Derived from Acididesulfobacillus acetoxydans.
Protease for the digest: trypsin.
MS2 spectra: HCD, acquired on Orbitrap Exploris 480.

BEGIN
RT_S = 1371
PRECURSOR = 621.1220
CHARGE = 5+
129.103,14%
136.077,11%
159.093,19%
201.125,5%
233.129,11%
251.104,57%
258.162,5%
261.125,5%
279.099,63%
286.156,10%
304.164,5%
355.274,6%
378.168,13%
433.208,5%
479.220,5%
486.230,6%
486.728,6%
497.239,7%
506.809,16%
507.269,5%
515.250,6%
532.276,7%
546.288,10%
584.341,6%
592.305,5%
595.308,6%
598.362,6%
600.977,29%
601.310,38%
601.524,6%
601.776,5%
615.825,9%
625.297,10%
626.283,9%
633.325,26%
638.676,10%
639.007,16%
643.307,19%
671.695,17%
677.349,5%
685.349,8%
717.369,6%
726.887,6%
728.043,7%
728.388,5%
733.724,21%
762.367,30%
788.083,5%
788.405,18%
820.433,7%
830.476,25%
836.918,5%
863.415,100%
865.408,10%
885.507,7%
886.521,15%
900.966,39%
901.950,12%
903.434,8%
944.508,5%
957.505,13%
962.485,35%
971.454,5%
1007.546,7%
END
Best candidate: QGLTDQPYWVLPNHVHRDDPETTVRK - 90%
Mods: none; Formula: C137H209N41O42; Calculated mass: 3100.5479 Da; Backbone bonds with an ion: 10 of 25; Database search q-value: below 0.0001; Protein: asparagine synthase (glutamine-hydrolyzing) (DEACI_2460, A0A8S0WZ31); Protein positions: 216-241; Organism: Acididesulfobacillus acetoxydans; Neutral mass: 3100.574 Da; Order taken from the database: Q1-D5, P12-H14, H16-D19, P20-K26
Peak annotations:
- 129.103: y1-H2O
- 136.077: immonium Y
- 159.093: immonium W
- 497.239: b5-H2O
- 515.250: b5
- 600.977: y15+++
- 601.310: y15+++ iso1
- 625.297: b6-H2O
- 626.283: b6-NH3
- 638.676: y16+++
- 639.007: y16+++ iso1
- 643.307: b6
- 671.695: y17+++
- 677.349: y11++
- 726.887: y12++
- 733.724: y18+++
- 788.083: y19+++
- 820.433: y20+++
- 830.476: y7
- 900.966: y15++
- 903.434: b8
- 957.505: y16++
Probable second peptide in the scan: DYVTESLEER (2+), giving b2 279.099, y2 304.164, b3 378.168, y3 433.208, b4 479.220, y4 546.288, y5 633.325, y6 762.367, y7 863.415, y8 962.485